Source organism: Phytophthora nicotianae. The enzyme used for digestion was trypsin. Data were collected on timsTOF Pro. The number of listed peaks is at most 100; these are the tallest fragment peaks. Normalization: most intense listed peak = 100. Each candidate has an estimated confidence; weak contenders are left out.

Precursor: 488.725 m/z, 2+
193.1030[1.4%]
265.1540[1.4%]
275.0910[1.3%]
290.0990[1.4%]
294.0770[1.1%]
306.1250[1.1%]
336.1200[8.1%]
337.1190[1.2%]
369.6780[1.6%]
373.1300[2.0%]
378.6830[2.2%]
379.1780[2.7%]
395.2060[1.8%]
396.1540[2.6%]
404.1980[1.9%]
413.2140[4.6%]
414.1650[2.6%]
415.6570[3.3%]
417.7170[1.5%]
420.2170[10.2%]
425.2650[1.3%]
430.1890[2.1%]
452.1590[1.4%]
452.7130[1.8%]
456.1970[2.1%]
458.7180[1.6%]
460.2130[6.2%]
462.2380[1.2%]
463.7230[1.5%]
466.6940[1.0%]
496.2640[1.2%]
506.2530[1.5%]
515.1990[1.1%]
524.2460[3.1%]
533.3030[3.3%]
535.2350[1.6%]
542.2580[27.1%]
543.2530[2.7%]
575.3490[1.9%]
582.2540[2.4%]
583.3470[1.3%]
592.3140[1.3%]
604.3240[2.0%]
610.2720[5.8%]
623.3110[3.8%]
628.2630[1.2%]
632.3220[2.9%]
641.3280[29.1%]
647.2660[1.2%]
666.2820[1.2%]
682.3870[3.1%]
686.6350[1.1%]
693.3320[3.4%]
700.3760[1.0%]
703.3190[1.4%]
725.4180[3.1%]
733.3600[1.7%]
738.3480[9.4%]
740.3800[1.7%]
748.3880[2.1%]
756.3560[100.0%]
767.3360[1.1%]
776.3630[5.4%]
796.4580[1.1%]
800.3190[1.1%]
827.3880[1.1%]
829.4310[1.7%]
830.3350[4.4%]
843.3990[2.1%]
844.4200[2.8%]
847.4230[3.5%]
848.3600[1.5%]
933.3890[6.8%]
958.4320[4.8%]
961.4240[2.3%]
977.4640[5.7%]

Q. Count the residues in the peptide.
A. Length: 8 residues.

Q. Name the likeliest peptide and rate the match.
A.
1. GYDVEEHK - high

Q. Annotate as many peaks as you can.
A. 413.2140 [y3] | 542.2580 [y4] | 641.3280 [y5] | 756.3560 [y6] | 378.6830 [y6++] | 460.2130 [y7++] | 336.1200 [b3] | 830.3350 [b7] | 395.2060 [y3-H2O] | 524.2460 [y4-H2O] | 623.3110 [y5-H2O] | 738.3480 [y6-H2O] | 369.6780 [y6-H2O++] | 396.1540 [int(EEH)]

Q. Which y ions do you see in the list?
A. y3, y4, y5, y6 and y7.

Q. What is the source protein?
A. Lipase (L915_09899, W2GS81), residues 49 to 56; number of other genes with the same peptide: 3.